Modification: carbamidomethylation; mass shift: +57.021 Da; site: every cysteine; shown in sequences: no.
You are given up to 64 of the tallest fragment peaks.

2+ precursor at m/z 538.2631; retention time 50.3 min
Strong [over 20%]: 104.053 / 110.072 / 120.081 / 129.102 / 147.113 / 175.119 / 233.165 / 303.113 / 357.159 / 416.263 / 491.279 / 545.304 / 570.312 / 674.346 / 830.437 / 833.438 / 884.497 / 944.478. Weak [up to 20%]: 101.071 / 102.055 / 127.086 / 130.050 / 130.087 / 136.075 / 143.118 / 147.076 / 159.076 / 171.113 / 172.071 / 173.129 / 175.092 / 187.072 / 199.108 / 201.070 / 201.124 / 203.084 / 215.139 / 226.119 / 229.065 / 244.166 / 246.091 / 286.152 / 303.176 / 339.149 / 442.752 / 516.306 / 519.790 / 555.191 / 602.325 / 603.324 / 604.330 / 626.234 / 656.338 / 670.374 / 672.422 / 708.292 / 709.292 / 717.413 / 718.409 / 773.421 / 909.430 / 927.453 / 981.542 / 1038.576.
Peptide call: MNGVQ(deam)EIQR
Match probability: 99%
Runners-up: none found
Theoretical neutral mass: 1074.5128 Da
Precursor mass error: -1.1 ppm
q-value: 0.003
From protein: Sulfotransferase domain-containing protein (DPMN_045923, A0A9D4D586)
Measured neutral mass: 1074.512 Da
Stretches of unproven order: none
Peaks accounted for: 674.35 y5 | 830.44 y7 | 104.05 immonium M | 175.12 y1 | 545.30 y4 | 944.48 y8 | 303.11 b3 | 416.26 y3 | 246.09 b2 | 102.06 immonium E | 773.42 y6 | 927.45 y8-NH3 | 229.07 b2-NH3 | 303.18 y2 | 656.34 y5-H2O | 101.07 immonium Q | 286.15 y2-NH3

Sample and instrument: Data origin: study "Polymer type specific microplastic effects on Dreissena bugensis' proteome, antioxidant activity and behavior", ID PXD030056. The sample is from Dreissena rostriformis bugensis. Experimental condition: material: digestive gland. Peptides were generated by digestion with trypsin. Spectra from Q Exactive HF-X.